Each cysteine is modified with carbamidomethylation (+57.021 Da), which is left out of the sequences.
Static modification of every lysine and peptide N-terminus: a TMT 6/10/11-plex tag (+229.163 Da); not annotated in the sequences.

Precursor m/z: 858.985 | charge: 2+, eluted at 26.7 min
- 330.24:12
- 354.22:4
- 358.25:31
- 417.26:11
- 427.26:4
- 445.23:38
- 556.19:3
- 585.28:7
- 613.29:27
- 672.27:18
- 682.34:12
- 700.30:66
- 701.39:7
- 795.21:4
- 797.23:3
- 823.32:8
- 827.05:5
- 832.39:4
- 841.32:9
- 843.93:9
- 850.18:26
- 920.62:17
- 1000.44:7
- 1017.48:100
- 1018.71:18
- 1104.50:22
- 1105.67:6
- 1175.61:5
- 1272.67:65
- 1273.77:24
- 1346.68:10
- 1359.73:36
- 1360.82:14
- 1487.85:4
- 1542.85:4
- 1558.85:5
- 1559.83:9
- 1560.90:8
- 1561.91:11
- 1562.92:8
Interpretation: QSPASPPPLGGGAPVR
Confidence: 99%
Runners-up: nothing close
Explained intensity: 85%
Bond coverage: 9 of 15
Protein: Protein scribble homolog (SCRIB, Q14160)
Protein positions: 1444-1459
Labelled peaks: 556.19 [y6+] | 823.32 [y9+] | 920.62 [y10+] | 1017.48 [y11+] | 1175.61 [y13+] | 1272.67 [y14+] | 1359.73 [y15+] | 358.25 [b1+] | 445.23 [b2+] | 700.30 [b5+] | 1346.68 [b13+] | 1542.85 [b15+] | 354.22 [y3-NH3+] | 1000.44 [y11-NH3+] | 427.26 [b2-H2O+] | 682.34 [b5-H2O+] | 330.24 [a1+] | 417.26 [a2+] | 585.28 [a4+] | 672.27 [a5+] | 613.29 [y7+ or b4+] | 1104.50 [y12+ or b9+] | 850.18 [precursor-H2O++] | 701.39 [b5+ 13C] | 1273.77 [y14+ 13C] | 1360.82 [y15+ 13C]

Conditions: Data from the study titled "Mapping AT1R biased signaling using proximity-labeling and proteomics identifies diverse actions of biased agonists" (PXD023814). The sample material stems from Homo sapiens. Sample conditions: material: cells (streptavidin-enriched proximity-labeled proteins); genotype: doxycycline-inducible AT1R-APEX overexpression; extract: biotin-streptavidin enrichment; method: TMT multiplexed labeling, Orbitrap. For digestion, trypsin was used. Note that fragmentation was by CID. Expect fragment mass errors of up to 0.5 m/z.